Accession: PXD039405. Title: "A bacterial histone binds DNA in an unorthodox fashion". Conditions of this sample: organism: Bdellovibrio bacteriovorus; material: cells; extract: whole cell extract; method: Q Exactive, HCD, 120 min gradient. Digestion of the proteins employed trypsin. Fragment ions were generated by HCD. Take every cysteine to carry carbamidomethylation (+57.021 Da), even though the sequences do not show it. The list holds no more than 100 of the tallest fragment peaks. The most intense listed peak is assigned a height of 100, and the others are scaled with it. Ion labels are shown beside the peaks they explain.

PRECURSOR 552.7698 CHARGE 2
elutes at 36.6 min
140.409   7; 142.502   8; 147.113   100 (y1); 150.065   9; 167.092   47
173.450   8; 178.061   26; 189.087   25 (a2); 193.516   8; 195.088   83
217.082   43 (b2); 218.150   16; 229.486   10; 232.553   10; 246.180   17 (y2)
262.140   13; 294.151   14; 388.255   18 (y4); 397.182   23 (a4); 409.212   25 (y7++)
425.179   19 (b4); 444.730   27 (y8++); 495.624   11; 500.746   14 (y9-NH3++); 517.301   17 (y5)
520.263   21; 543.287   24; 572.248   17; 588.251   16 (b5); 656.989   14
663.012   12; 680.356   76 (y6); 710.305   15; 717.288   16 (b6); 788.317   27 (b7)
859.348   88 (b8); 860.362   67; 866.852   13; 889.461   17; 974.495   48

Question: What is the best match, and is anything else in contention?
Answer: {"SEAHYEAAVK": "99%"}

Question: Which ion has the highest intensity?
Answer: That's y1 at m/z 147.113, in other words the last residue (K), charge 1+.